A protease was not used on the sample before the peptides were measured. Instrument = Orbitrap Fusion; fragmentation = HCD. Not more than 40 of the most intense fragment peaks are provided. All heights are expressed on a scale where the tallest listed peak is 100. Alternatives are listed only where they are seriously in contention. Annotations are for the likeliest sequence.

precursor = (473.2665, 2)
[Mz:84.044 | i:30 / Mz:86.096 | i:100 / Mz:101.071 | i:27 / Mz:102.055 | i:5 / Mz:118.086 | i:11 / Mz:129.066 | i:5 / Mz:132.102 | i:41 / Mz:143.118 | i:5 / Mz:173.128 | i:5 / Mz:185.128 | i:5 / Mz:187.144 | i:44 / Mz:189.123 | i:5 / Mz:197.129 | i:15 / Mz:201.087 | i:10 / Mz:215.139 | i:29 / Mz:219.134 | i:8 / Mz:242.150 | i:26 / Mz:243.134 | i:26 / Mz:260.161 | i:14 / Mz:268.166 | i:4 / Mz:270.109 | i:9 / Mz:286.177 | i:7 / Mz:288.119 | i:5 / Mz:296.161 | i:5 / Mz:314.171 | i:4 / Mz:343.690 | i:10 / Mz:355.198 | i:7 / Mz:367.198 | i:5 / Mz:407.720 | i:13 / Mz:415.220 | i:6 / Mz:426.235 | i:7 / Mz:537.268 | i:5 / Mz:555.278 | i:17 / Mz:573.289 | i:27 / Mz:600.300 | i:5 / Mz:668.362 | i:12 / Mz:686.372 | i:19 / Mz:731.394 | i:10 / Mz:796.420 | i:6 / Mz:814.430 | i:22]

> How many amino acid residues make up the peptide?
A total of 9 residues.

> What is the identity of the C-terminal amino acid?
The residue is leucine or isoleucine (L/I).

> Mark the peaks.
84.044 (E-H2O immonium) | 86.096 (L/I immonium) | 101.071 (Q immonium) | 102.055 (E immonium) | 132.102 (y1) | 185.128 (LA internal) | 187.144 (a2) | 197.129 (b2-H2O) | 201.087 (AE internal) | 215.139 (b2) | 242.150 (y2-H2O) | 243.134 (y2-NH3) | 260.161 (y2) | 268.166 (b3-H2O) | 270.109 (AES-H2O internal) | 286.177 (b3) | 288.119 (AES internal) | 296.161 (LAE-H2O internal) | 314.171 (LAE internal) | 415.220 (b4) | 555.278 (b6-H2O) | 573.289 (b6) | 668.362 (b7-H2O) | 686.372 (b7) | 731.394 (y7) | 796.420 (b8-H2O) | 814.430 (b8)

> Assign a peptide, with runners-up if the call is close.
TLAESALQL
Match probability: 99%